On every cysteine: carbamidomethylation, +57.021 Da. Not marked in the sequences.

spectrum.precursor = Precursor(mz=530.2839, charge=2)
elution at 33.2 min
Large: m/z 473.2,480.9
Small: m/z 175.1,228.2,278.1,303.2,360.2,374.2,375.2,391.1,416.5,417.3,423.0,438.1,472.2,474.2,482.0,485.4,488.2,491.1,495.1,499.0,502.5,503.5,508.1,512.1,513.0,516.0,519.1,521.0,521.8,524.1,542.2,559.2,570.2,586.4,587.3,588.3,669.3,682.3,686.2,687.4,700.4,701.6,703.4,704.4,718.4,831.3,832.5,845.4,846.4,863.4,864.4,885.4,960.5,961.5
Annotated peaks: y3 at 374.2, y4 at 473.2, y5 at 586.4, y6 at 700.4, y7 at 863.4, y8^2 at 480.9, b3 at 360.2, b4 at 474.2, b5 at 587.3, b6 at 686.2, y7-H2O at 845.4, b5-NH3 at 570.2, y3 isotope at 375.2, b5 isotope at 588.3, b6 isotope at 687.4, y6 isotope at 701.6, y7 isotope at 864.4
Candidate: VPM[+31.9898]NIVAQR
P(correct): 0.90
PTMs: dioxidation on M3; Calculated monoisotopic mass: 1058.5543 Da; Mass error: -1.0 ppm; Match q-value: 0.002; Taxon: Escherichia coli; Neutral mass: 1058.553 Da; Residues whose order the peaks leave open: A7-R9

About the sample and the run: The sample under study is from Escherichia coli. The proteins had been digested by trypsin. How were the ions fragmented? By CID. Fragment tolerance: 0.5 m/z.